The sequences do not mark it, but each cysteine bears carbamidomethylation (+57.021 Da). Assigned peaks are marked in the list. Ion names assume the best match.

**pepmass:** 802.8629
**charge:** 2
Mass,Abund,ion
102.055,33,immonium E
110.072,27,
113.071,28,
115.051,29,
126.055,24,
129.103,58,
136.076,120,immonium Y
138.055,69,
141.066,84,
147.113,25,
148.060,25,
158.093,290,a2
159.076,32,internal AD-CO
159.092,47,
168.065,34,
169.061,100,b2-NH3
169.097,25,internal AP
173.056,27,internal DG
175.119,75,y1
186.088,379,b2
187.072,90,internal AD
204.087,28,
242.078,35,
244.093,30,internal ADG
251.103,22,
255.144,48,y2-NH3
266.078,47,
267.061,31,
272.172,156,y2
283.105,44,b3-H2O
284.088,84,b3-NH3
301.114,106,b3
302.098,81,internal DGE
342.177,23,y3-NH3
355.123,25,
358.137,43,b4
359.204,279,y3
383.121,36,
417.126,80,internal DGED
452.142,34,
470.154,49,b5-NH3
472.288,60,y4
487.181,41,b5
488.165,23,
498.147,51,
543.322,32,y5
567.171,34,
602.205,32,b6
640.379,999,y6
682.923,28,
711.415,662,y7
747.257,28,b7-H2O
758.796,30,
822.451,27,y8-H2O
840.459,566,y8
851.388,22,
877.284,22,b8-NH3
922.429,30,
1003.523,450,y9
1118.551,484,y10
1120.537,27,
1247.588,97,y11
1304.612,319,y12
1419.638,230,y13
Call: NADGEDYEAPALSPR (confidence 99%)
Modified residues: none
Chemical formula: C67H101N19O27
Monoisotopic mass: 1603.7114 Da
Error: -0.1 ppm
Matched intensity: 87%
Cleavages seen: 13 of 14
Protein: Uncharacterized protein (Tb03.3K10.370, Q57V56)
Residues: 566-580

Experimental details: The sample analysed here came from Trypanosoma brucei. Sample conditions: material: cells; time: bloodstream form. Peptides were generated by digestion with trypsin. Run on Q Exactive. Multiply charged fragments may be listed at their singly charged m/z, since the data were charge-deconvoluted.